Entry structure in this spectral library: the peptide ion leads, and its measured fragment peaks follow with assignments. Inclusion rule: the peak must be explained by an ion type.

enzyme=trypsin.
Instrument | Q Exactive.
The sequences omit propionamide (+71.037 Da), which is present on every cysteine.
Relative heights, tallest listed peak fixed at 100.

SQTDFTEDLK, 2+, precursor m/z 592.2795
120.08 : 82 imm F | 129.10 : 53 y1-H2O | 130.09 : 24 y1-NH3 | 147.11 : 46 y1 | 199.07 : 38 b2-NH3 | 216.10 : 100 b2
260.20 : 63 y2 | 346.13 : 28 int(TED) | 375.23 : 27 y3 | 493.19 : 17 int(DFTE) | 504.27 : 20 y4 | 605.32 : 31 y5
752.38 : 41 y6 | 867.41 : 32 y7 | 968.46 : 91 y8 | 1079.49 : 18 y9-NH3
Certainty: 0.99

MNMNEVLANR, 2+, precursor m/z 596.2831
102.06 : 27 imm E | 104.05 : 100 imm M | 175.12 : 71 y1 | 218.10 : 24 a2 | 229.06 : 27 b2-NH3 | 244.09 : 16 int(NE)
246.09 : 90 b2 | 360.20 : 43 y3 | 473.28 : 79 y4 | 572.35 : 63 y5 | 701.40 : 46 y6 | 815.44 : 95 y7
946.48 : 66 y8 | 1060.53 : 25 y9
Certainty: 0.99